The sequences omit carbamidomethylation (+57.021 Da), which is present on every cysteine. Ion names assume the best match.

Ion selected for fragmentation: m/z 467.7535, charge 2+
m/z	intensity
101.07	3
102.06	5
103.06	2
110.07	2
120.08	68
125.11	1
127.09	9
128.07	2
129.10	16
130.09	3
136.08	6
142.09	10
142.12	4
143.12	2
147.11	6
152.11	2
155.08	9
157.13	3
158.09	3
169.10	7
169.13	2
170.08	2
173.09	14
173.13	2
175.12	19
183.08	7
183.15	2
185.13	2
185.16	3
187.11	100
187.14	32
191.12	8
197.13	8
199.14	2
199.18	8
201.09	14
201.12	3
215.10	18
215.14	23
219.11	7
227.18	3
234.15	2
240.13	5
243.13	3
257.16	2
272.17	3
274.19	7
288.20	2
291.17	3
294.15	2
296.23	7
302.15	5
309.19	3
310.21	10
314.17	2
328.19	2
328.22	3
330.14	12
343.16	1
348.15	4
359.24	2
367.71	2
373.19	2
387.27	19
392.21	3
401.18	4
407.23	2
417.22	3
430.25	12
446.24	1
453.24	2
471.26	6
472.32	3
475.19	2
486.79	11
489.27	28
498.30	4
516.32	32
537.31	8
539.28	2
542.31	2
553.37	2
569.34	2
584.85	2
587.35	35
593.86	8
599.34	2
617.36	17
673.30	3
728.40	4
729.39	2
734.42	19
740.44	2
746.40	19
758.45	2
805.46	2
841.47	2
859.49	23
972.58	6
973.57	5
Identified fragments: imm. F (120.08); y_5 (587.35); y_4 (516.32); y_3 (387.27); y_6 (734.42); y_1 (175.12); a_2 (173.09); b_2 (201.09); b_3-H2O (330.14); b_2-H2O (183.08); y_2 (274.19); a_1 (102.06); y_4-H2O (498.30); b_3 (348.15); b_4-H2O (401.18); y_1-NH3 (158.09); y_5-H2O (569.34); y_2-NH3 (257.16); y_7 (805.46); int(AEL) (314.17); y_6++ (367.71)
Best hit: EAFAELVR (prob. 0.99)
PTMs: none
Calculated monoisotopic mass: 933.4920 Da
Precursor mass error: +0.5 ppm
Bonds covered: 7 of 7
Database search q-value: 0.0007
From protein: Bacterial regulatory, tetR family protein (C7S16_3880, A0AAW9D2M8)
Location: 90-97

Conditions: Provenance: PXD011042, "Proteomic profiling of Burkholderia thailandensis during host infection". Species in the dataset: Homo sapiens and Burkholderia thailandensis. The study applies BONCAT labelling (azidonorleucine incorporated through an engineered methionyl-tRNA synthetase, then biotin click chemistry and streptavidin enrichment) to Burkholderia thailandensis. It profiles the bacterial proteome during infection of A549 human lung epithelial cells and compares it with bacterial monoculture in LB. Input lysates and enriched eluates were analysed, with three biological replicates per condition for the quantitative comparison. The peptides come from proteins digested with trypsin. Spectra were acquired on Q Exactive.